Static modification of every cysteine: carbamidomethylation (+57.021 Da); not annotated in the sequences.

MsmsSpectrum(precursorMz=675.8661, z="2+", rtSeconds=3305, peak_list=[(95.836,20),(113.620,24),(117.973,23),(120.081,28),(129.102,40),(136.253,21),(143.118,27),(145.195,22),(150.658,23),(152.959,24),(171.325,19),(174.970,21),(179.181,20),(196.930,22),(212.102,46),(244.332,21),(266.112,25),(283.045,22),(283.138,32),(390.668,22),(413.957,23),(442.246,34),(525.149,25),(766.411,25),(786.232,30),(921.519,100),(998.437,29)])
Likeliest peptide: NPAFPVGSHVIGR
Est. probability: 0.90
Modified residues: none | Chemical formula: C61H95N19O16 | Calculated monoisotopic mass: 1349.7204 Da | Precursor mass error: -2.0 ppm | Cleavages seen: 3 of 12 | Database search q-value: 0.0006 | From protein: Prostaglandin reductase 1 (PTGR1, A0A671UGX6) | Location: 92-104 | Organism: Sparus aurata | Neutral mass: 1349.718 Da
Fragment matches: 921.52: y_9 | 212.10: b_2 | 283.14: b_3 | 120.08: immonium F | 266.11: b_3-NH3

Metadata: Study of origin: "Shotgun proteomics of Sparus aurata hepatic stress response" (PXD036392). The sample was sourced from Sparus aurata. The proteins underwent trypsin digestion. Acquired on Q Exactive.